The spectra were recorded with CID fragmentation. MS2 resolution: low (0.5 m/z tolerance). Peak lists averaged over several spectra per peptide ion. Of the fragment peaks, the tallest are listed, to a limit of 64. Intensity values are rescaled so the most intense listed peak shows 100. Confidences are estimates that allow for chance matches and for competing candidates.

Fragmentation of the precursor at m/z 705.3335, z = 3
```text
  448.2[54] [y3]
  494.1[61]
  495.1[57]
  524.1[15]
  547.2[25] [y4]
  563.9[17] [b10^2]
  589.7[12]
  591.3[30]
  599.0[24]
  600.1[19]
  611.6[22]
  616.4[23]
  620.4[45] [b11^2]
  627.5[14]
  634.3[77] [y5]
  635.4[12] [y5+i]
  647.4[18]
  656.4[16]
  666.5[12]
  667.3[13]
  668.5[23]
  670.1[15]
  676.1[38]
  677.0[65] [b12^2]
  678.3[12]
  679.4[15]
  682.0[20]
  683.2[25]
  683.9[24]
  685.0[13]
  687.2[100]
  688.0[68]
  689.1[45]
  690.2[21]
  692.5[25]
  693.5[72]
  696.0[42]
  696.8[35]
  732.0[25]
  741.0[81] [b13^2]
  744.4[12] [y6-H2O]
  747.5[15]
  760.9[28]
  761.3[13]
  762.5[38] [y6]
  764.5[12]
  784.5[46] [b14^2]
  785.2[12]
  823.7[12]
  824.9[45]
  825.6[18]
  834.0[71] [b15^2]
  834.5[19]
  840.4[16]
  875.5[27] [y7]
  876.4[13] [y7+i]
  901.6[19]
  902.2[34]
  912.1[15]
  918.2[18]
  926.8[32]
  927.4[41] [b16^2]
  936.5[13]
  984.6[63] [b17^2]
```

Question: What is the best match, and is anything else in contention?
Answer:
1) MHGEELANDELLQSVWDK: 0.99

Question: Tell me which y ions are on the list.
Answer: y3, y4, y5, y6 and y7.

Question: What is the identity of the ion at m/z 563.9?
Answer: The identity of the m/z 563.9 peak is b10^2: the first 10 residues (MHGEELANDE), charge 2+.

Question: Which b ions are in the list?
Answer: b10, b11, b12, b13, b14, b15, b16 and b17.